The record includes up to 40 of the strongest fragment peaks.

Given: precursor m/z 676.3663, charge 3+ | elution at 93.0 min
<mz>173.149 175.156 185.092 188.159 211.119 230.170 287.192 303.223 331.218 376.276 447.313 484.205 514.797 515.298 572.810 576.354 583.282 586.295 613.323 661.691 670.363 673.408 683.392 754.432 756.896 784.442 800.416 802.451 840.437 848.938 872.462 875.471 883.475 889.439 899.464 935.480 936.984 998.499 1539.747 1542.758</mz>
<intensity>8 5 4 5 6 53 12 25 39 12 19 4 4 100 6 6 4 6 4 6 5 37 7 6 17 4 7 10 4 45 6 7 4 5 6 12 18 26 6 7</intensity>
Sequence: (tmt)-TPSPAAEDAREPEAK(tmt)
Confidence: high
Next best: none
Calculated mass: 2026.0737 Da | Mass error: +1.7 ppm | Protein: Symplekin (SYMPK, Q92797) | Position in protein: 1257-1271 | Taxon: Homo sapiens | Neutral mass: 2026.077 Da
Peak identities: 185.092 internal PS, 230.170 cleaved tag, 303.223 a1, 331.218 b1, 376.276 y1, 447.313 y2, 484.205 internal PAAED, 515.298 b3, 572.810 y8++, 576.354 y3, 613.323 b10++, 670.363 parent-H2O+++, 673.408 y4, 683.392 b5, 754.432 b6, 756.896 y12++, 784.442 y5-H2O, 800.416 y13++, 802.451 y5, 848.938 y14++, 883.475 b7, 998.499 b8

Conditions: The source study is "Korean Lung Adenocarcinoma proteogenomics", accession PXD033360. Taxon: Homo sapiens. The peptides result from digestion with trypsin. Instrument and fragmentation method: Q Exactive, HCD.